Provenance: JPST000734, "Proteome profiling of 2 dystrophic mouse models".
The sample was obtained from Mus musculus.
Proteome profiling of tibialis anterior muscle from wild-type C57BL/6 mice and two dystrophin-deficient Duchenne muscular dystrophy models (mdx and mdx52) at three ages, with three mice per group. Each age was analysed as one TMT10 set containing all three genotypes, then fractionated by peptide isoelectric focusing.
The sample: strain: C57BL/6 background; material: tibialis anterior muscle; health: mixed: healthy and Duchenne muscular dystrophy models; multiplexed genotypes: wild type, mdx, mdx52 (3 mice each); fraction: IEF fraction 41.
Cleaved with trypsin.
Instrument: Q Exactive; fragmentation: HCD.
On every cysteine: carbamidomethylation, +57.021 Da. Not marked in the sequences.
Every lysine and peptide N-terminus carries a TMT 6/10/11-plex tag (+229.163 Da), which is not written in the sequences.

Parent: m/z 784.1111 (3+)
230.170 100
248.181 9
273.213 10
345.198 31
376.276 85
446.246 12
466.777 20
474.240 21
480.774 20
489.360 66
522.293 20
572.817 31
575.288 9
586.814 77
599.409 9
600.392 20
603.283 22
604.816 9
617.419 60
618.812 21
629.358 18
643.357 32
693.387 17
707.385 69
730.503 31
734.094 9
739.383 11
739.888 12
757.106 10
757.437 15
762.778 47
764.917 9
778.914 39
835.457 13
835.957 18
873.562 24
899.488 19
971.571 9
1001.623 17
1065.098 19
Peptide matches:
- DEEKM(ox)ELQE(me)IQLK - low, 45%
- DEEKM(ox)EIQE(me)IQLK - low, 45%
Neutral mass: 2349.311 Da
Explained peaks under the best match:
| m/z | ion |
|---|---|
| 230.170 | cleaved tag |
| 345.198 | b1 |
| 376.276 | y1 |
| 446.246 | a2 |
| 474.240 | b2 |
| 480.774 | b4++ |
| 489.360 | y2 |
| 575.288 | a3 |
| 599.409 | y3-H2O |
| 600.392 | y3-NH3 |
| 603.283 | b3 |
| 617.419 | y3 |
| 618.812 | b6++ |
| 730.503 | y4 |
| 739.383 | b8++ |
| 739.888 | b8++ 13C |
| 762.778 | p-CH4SO+++ |
| 873.562 | y5 |
| 1001.623 | y6 |